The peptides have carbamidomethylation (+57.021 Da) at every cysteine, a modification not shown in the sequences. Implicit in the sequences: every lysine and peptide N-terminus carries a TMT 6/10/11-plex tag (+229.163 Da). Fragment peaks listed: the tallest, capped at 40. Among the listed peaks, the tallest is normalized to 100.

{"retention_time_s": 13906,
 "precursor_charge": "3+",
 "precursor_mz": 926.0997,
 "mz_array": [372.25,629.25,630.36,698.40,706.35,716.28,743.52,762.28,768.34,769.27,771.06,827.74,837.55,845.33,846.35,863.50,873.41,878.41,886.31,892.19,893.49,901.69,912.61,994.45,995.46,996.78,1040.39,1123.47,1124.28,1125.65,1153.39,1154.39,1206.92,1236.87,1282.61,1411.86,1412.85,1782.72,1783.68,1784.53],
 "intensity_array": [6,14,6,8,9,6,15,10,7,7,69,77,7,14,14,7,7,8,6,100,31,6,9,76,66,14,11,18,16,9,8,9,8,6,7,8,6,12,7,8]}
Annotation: 768.34 -> y7; 994.45 -> y9; 1123.47 -> y10; 1040.39 -> b8; 1153.39 -> b9; 1282.61 -> b10; 706.35 -> b11^2; 771.06 -> b12^2; 827.74 -> b13^2; 1782.72 -> b14; 892.19 -> b14^2; 762.28 -> b12-H2O^2 or b12-NH3^2; 1783.68 -> b14 13C
Top candidate: ASSPPY(+79.97)GALEEELEPEPSAFSFL (fair, 65%); ASS(+79.97)PPYGALEEELEPEPSAFSFL (speculative, 20%)
The doubt is over which residue is modified.
Observed mass: 2775.277 Da

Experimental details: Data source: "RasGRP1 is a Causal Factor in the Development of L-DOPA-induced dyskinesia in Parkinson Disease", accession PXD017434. Taxon: Mus musculus. Enzyme used for proteolysis: trypsin. Tandem mass spectra were obtained on Orbitrap Fusion by means of CID fragmentation. MS2 resolution: low (0.5 m/z tolerance).